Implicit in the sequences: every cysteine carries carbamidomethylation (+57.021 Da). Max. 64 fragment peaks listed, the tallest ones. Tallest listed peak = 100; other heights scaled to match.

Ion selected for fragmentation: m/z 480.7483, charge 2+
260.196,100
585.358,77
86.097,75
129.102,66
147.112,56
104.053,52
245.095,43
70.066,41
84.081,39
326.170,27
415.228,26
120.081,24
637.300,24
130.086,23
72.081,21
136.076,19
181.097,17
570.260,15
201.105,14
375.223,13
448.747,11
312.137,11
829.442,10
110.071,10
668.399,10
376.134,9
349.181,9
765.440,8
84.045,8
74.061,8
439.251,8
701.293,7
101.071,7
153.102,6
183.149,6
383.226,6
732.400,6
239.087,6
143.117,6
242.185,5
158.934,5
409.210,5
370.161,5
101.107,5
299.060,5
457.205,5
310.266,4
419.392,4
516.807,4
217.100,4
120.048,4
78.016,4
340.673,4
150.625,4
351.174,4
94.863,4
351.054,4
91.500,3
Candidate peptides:
- MPM(ox)PIDLK, probability 95%
PTMs: oxidation on M3
Chemical formula: C42H73N9O12S2
Calculated mass: 959.4820 Da
Error: +0.0 ppm
Cleavages seen: 6 of 7
Observed mass: 959.482 Da
Residues the ladder does not order: P4-I5
Annotated peaks: 147.11 is y1, 260.20 is y2, 375.22 is y3, 585.36 is y5, 732.40 is y6, 829.44 is y7, 415.23 is y7^2+, 376.13 is b3, 701.29 is b6, 129.10 is y1-18, 130.09 is y1-17, 242.19 is y2-18, 668.40 is y6-64, 383.23 is y7-64^2+, 312.14 is b3-64, 637.30 is b6-64, 201.11 is a2, 448.75 is p-64^2+, 217.10 is internal PM(ox)-28, 245.10 is internal PM(ox), 326.17 is internal PID, 439.25 is internal PIDL, 570.26 is internal PM(ox)PID, 70.07 is Imm-P, 84.08 is Imm-K-17, 86.10 is Imm-L/I, 101.11 is Imm-K, 104.05 is Imm-M

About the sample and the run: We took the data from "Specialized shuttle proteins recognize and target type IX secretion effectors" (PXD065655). Origin (species): Flavobacterium johnsoniae. Experimental condition: strain: CJ1827 (streptomycin-resistant derivative of ATCC 17061); material: cell lysate; medium: Casitone Yeast Extract (CYE); extract: anti-GFP co-immunoprecipitation after DSSO cross-linking. Protease: trypsin. Spectra were acquired on Q Exactive Plus. Fragment peaks have been charge-reduced to 1+ wherever their charge could be determined.